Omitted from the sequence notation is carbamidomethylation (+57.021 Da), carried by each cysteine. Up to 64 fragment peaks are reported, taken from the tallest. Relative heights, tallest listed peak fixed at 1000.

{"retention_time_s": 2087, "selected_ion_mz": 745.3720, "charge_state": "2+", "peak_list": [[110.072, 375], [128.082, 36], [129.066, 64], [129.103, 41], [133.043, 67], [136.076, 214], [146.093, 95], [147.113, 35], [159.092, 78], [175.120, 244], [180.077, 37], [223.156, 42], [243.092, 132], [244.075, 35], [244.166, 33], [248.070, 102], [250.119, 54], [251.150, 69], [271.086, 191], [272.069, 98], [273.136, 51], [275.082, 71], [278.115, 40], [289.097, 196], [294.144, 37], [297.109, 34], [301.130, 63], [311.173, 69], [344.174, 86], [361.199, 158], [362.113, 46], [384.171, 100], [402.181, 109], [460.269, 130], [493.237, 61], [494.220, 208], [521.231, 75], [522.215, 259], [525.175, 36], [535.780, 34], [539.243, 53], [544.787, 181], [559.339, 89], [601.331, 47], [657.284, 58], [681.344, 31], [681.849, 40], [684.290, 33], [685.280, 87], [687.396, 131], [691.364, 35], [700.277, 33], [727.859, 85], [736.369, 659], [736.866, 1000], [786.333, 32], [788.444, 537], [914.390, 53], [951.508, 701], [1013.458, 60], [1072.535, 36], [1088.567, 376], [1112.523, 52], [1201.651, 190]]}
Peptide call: QCLHYTQVVWR
P(correct): 99%
PTMs: only the fixed ones | Monoisotopic mass: 1488.7296 Da | Mass error: -0.1 ppm | Explained intensity: 82% | Bond coverage: 10 of 10
Fragment assignments: 175.120 is y1, 361.199 is y2, 460.269 is y3, 559.339 is y4, 687.396 is y5, 788.444 is y6, 951.508 is y7, 1088.567 is y8, 544.787 is y8++, 1201.651 is y9, 601.331 is y9++, 681.344 is y10++, 289.097 is b2, 402.181 is b3, 539.243 is b4, 344.174 is y2-NH3, 535.780 is y8-H2O++, 271.086 is b2-H2O, 272.069 is b2-NH3, 384.171 is b3-H2O, 521.231 is b4-H2O, 522.215 is b4-NH3, 684.290 is b5-H2O, 685.280 is b5-NH3, 786.333 is b6-NH3, 914.390 is b7-NH3, 1013.458 is b8-NH3, 1112.523 is b9-NH3, 736.369 is precursor-H2O++, 736.866 is precursor-NH3++, 223.156 is LH-CO internal, 251.150 is LH internal, 273.136 is HY-CO internal, 301.130 is HY internal, 110.072 is imm H, 133.043 is imm C(cam), 136.076 is imm Y, 159.092 is imm W, 681.849 is y10++ isotope

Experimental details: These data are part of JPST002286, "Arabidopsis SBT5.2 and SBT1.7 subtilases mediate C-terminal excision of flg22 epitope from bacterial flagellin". Digest: trypsin. Recorded with HCD fragmentation (instrument: Q Exactive).